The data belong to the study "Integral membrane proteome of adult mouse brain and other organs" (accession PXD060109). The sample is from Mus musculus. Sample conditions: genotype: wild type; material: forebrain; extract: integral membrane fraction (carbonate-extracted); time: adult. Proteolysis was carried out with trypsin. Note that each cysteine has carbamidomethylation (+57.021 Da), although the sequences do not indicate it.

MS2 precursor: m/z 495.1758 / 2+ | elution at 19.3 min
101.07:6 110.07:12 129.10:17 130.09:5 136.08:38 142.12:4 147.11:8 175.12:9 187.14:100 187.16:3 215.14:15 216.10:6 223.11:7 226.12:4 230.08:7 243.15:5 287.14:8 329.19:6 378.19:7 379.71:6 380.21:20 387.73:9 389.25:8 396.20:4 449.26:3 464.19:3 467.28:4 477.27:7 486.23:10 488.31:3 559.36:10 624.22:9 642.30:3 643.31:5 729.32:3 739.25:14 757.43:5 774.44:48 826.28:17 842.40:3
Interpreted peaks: {"imm(Y)": 136.08, "y_1+": 175.12, "a_2+": 223.11, "y_2-NH3+": 287.14, "y_3+": 464.19, "y_4+": 624.22, "y_5+": 739.25, "y_6+": 826.28}
Suggested sequence: YSDCCER (near certain)
Modified residues: only the fixed ones; Chemical formula: C37H56N12O16S2; Mass error: -0.8 ppm; Intensity explained: 23%; Protein match: Potassium voltage-gated channel subfamily A member 4 (Kcna4, Q61423); Organism: Mus musculus; Observed mass: 988.337 Da; Residues whose order the peaks leave open: C5-E6